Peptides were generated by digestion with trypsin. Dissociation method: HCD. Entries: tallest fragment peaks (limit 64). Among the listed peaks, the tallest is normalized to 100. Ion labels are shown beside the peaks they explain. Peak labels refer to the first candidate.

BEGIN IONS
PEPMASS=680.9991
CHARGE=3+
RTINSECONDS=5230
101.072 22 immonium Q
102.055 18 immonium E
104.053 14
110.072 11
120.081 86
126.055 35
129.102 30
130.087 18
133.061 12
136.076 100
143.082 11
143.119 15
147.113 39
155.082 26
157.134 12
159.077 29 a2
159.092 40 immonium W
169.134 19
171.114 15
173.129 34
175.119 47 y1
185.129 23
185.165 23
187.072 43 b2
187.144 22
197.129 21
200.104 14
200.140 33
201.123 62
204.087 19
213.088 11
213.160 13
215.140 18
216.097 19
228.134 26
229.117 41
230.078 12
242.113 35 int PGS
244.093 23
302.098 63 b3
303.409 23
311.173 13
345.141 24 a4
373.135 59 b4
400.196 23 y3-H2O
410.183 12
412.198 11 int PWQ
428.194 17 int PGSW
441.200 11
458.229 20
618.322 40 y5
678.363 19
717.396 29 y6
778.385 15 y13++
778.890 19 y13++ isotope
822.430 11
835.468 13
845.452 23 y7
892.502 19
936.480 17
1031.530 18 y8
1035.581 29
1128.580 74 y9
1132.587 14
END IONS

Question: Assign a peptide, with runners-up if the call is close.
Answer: GEDAIPGSWPWQVSLQDR
Confidence: firm

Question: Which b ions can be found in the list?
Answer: b2, b3 and b4.

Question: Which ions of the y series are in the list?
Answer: y1, y5, y6, y7, y8, y9 and y13.

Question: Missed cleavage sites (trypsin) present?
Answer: No missed sites.

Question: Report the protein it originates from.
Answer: Chymotrypsinogen B (Ctrb1, Q9CR35, Mus musculus), residues 37 to 54.